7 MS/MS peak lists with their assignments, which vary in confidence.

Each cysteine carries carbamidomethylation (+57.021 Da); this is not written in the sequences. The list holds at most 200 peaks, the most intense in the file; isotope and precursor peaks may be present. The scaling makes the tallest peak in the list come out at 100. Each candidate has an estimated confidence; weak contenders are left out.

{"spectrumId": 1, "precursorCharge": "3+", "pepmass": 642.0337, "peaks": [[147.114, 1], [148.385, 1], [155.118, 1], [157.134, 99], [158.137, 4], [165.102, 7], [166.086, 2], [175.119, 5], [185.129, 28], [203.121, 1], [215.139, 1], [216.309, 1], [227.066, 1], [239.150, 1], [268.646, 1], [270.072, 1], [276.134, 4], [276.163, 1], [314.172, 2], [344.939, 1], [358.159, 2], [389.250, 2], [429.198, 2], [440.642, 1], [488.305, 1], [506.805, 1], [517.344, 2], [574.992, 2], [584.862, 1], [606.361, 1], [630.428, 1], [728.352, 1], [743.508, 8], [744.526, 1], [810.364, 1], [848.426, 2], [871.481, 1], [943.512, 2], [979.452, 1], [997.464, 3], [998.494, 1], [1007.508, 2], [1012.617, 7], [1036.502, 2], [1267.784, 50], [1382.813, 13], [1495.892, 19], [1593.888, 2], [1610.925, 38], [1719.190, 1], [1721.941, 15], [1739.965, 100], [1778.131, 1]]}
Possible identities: {"AIEDLDVRPGDIIKITR": "very high, 99%"}
Theoretical neutral mass: 1923.0789 Da
Precursor error: +0.2 ppm
Backbone bonds with an ion: 13 of 16
Fragment assignments:
ion	m/z
y1	175.119
y2	276.163
y3	389.250
y4	517.344
y5	630.428
y6	743.508
y9	1012.617
y9++	506.805
y10++	584.862
y11	1267.784
y12	1382.813
y13	1495.892
y14	1610.925
y15	1739.965
b2	185.129
b3	314.172
b4	429.198
y14-NH3	1593.888
y15-H2O	1721.941
a2	157.134
int IT	215.139
int IED	358.159
a2 iso1	158.137

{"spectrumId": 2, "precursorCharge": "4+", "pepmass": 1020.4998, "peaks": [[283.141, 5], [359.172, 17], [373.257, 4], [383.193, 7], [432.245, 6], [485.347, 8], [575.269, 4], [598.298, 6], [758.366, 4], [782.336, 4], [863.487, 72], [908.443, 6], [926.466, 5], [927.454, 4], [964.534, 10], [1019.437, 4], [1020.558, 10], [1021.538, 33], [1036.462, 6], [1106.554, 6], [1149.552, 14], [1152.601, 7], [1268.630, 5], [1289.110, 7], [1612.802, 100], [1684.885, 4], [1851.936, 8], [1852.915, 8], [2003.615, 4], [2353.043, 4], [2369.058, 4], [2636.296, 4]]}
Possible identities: {"EIGTSSGQFELFVTTANSPFNPAAPTFDSTTPANAHVVR": "low, 60%", "none of these": "low, 40%"}
Fragment assignments:
ion	m/z
y3	373.257
y8	863.487
y8++	432.245
y9	964.534
y11	1152.601
y15	1612.802
y18	1851.936
y18++	926.466
b6	575.269
b10	1036.462
b11	1149.552
b4-H2O	383.193
int NPA	283.141
int PFN	359.172
int PFNPAA	598.298

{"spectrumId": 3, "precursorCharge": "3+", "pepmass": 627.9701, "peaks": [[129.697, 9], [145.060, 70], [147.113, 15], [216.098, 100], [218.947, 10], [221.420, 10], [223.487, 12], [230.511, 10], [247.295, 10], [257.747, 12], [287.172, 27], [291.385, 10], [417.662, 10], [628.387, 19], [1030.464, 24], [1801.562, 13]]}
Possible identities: {"SGAVMVVHAHGDNTDMLK": "low, 60%", "none of these": "low, 40%"}
Fragment assignments:
ion	m/z
y1	147.113
y9	1030.464
b2	145.060
b3	216.098

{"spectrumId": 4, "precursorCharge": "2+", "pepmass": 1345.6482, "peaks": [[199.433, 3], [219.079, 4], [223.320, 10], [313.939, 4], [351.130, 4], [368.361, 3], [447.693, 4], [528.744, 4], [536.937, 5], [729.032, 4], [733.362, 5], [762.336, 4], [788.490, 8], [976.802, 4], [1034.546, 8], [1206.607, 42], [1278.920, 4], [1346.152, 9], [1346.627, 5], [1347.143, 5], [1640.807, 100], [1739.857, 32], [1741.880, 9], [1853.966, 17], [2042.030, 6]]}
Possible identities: {"SMVSSGTGMLVGFMVGDMDATVKELK": "low, 60%", "none of these": "low, 40%"}
Fragment assignments:
ion	m/z
y7	788.490
y9	1034.546
y11	1206.607
y15	1640.807
y16	1739.857
b2	219.079

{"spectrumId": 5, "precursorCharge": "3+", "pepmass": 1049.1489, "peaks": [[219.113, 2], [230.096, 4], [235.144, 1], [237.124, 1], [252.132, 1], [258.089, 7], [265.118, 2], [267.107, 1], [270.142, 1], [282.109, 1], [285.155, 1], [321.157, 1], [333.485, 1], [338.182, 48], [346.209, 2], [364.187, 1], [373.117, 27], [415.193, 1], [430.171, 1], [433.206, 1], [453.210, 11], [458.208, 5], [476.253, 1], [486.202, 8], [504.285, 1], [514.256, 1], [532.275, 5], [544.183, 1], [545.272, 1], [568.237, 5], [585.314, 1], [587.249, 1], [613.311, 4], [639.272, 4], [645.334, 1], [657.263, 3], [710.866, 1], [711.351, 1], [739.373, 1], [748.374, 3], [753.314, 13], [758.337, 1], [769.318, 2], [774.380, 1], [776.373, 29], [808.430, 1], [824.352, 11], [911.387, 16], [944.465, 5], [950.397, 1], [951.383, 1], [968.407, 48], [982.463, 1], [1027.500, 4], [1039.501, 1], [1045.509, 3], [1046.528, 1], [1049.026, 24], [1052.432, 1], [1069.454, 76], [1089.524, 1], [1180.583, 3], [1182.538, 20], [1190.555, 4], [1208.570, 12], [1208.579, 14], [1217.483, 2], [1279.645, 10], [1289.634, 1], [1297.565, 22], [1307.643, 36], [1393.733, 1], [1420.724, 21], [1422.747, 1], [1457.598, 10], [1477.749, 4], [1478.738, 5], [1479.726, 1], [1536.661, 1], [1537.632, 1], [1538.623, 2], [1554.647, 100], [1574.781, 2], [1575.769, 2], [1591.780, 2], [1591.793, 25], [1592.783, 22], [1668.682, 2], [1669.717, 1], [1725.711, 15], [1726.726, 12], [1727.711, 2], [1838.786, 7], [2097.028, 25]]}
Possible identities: {"AFKEHYPATYVIGNPCDITGSANADDYR": "very high, 99%"}
Theoretical neutral mass: 3144.4247 Da
Precursor error: +0.0 ppm
Backbone bonds with an ion: 23 of 27
Fragment assignments:
ion	m/z
y2	338.182
y3	453.210
y4	568.237
y5	639.272
y6	753.314
y7	824.352
y8	911.387
y9	968.407
y10	1069.454
y11	1182.538
y12	1297.565
y13	1457.598
y14	1554.647
y15	1668.682
y16	1725.711
y17	1838.786
b2	219.113
b4	476.253
b5	613.311
b6	776.373
b8	944.465
b9	1045.509
b10	1208.570
b11	1307.643
b12	1420.724
b12++	710.866
b13	1477.749
b13++	739.373
b14	1591.793
b17++	982.463
b19++	1089.524
y2-NH3	321.157
y9-H2O	950.397
y9-NH3	951.383
y10-NH3	1052.432
y14-NH3	1537.632
y14-NH3++	769.318
b9-H2O	1027.500
b9-H2O++	514.256
b10-H2O	1190.555
b11-H2O	1289.634
a5	585.314
a6	748.374
a10	1180.583
a11	1279.645
int PC-CO	230.096
int TY-CO	237.124
int PC	258.089
int TY	265.118
int EH	267.107
int IGN	285.155
int TYV	364.187
int PCD	373.117
int EHY	430.171
int YPAT	433.206
int PCDI	486.202
int PATYV	532.275
int PCDIT	587.249
y14-NH3 iso1	1538.623
y16 iso1	1726.726

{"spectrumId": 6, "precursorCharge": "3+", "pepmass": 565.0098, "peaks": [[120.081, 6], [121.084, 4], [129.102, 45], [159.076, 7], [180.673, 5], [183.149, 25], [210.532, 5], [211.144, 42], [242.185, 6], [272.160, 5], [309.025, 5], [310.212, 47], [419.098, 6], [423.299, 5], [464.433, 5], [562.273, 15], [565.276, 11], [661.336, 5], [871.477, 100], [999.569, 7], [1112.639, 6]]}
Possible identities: {"TGLPLVLKPIVGSWGR": "high, 90%"}
Theoretical neutral mass: 1692.0087 Da
Precursor error: -0.6 ppm
Backbone bonds with an ion: 6 of 15
Fragment assignments:
ion	m/z
y5	562.273
y6	661.336
y8	871.477
y9	999.569
b2	159.076
b3	272.160
int LP-CO	183.149
int LP	211.144
int LK	242.185
int PLV	310.212
int LPLV	423.299

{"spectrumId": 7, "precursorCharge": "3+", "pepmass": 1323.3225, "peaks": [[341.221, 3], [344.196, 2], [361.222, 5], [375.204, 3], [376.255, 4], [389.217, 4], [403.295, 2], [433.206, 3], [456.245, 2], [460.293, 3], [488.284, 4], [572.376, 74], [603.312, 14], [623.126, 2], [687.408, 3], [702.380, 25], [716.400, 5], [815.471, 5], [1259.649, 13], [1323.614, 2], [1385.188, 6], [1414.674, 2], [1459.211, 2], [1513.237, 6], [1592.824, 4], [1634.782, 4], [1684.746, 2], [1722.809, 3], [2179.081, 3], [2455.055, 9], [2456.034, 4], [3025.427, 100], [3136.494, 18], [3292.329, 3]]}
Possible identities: {"GLAFVDVLQPCPTYNDINTKEWFSGSNNIDPVTKK": "high, 90%"}
Theoretical neutral mass: 3966.9462 Da
Precursor error: -0.1 ppm
Backbone bonds with an ion: 10 of 34
Fragment assignments:
ion	m/z
y3	376.255
y5	572.376
y6	687.408
y12	1259.649
y26	3025.427
b4	389.217
b5	488.284
b6	603.312
b7	702.380
b8	815.471
y27-NH3	3136.494
a4	361.222
a5	460.293
int AFVD	433.206
int DVLQ	456.245

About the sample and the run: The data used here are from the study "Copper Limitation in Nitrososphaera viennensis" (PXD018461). The sample is from Nitrososphaera viennensis EN76. Digestion enzyme: trypsin. The peptides were measured on Q Exactive Plus. Fragment peaks have been charge-reduced to 1+ wherever their charge could be determined.